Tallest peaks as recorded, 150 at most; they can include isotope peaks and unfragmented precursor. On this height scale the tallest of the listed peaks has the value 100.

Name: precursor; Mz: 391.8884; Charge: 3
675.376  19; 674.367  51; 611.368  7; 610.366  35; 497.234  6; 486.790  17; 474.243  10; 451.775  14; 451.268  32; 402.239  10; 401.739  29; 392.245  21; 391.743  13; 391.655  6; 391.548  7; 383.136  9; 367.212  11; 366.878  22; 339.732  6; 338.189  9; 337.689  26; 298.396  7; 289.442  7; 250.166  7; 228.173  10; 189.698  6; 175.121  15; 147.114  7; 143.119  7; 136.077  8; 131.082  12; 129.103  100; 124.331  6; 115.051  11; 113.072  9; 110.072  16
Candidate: GGSAVKPM[+15.9949]VGVR
Estimated probability: 99%
Other candidates: -
Mods: oxidation on M8
Chemical formula: C49H88N16O15S
Calculated mass: 1172.6336 Da
Intensity explained: 37%
Cleavages seen: 6 of 11
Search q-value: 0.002
Precursor neutral mass: 1172.643 Da
Order not fixed by the main ion series: P7-V11
Ion assignments:
ion	m/z
y6	674.367
y8(2+)	451.268
y7(2+)	401.739
y6(2+)	337.689
y6 isotope	675.376
y9(2+)	486.790
y1	175.121
b2	115.051
y7(2+) isotope	402.239
y6(2+) isotope	338.189

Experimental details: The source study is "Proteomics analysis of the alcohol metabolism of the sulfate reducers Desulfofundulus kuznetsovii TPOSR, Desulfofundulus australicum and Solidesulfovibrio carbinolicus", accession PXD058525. Experimental condition: material: cells; genotype: wild type; treatment: electron donor: ethanol; dose: 20 mM; medium: sulfate basal medium with cobalt and vitamin B12; time: mid-exponential phase. The peptides come from proteins digested with trypsin. Instrument: Orbitrap Exploris 480 (fragmentation by HCD).